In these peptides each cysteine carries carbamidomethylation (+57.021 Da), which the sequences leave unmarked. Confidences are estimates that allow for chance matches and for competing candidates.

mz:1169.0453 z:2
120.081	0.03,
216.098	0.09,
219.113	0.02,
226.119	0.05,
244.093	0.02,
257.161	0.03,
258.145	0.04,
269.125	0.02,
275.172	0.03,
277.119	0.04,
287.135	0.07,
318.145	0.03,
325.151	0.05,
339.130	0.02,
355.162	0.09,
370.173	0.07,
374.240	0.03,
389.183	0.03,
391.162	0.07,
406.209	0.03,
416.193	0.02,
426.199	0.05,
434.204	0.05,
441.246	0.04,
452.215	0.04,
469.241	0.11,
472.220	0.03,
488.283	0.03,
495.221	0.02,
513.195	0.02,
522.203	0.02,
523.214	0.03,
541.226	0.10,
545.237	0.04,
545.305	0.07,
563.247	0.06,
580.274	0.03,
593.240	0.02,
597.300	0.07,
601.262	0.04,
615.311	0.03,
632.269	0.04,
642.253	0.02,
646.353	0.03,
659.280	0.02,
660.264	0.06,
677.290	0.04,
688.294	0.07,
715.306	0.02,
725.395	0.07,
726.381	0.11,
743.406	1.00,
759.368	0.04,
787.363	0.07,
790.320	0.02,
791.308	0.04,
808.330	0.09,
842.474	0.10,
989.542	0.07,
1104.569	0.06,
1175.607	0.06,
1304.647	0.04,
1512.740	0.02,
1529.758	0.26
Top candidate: SGAAFENMPQEADFVPTGNVQK
Confidence: very high
Could also be: nothing close
PTMs: none
Theoretical neutral mass: 2336.0743 Da
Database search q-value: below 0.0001
Observed mass: 2336.076 Da
Order not fixed by the main ion series: S1-A3, P9-Q10, Q21-K22
Ions assigned: y2+ at 275.172 | y3+ at 374.240 | y4+ at 488.283 | y5+ at 545.305 | y6+ at 646.353 | y7+ at 743.406 | y8+ at 842.474 | y9+ at 989.542 | y10+ at 1104.569 | y11+ at 1175.607 | y12+ at 1304.647 | y14+ at 1529.758 | b3+ at 216.098 | b4+ at 287.135 | b5+ at 434.204 | b6+ at 563.247 | b7+ at 677.290 | b8+ at 808.330 | y2-H2O+ at 257.161 | y2-NH3+ at 258.145 | y7-H2O+ at 725.395 | y7-NH3+ at 726.381 | y14-NH3+ at 1512.740 | b4-H2O+ at 269.125 | b5-H2O+ at 416.193 | b6-H2O+ at 545.237 | b7-H2O+ at 659.280 | b7-NH3+ at 660.264 | b8-H2O+ at 790.320 | b8-NH3+ at 791.308 | a5+ at 406.209 | AF internal at 219.113 | PQ internal at 226.119 | EN internal at 244.093 | FE internal at 277.119 | PQE internal at 355.162 | PTGN internal at 370.173 | FEN internal at 391.162 | PQEA internal at 426.199 | PTGNV internal at 469.241 | FENM internal at 522.203 | PQEAD internal at 541.226 | PTGNVQ internal at 597.300 | PQEADF internal at 688.294 | Imm-F at 120.081

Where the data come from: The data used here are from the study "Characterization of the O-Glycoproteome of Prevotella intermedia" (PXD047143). The sample was sourced from Prevotella intermedia ATCC 25611 = DSM 20706. The enzyme used for digestion was trypsin. The experiment used Orbitrap Fusion Lumos as its mass spectrometer.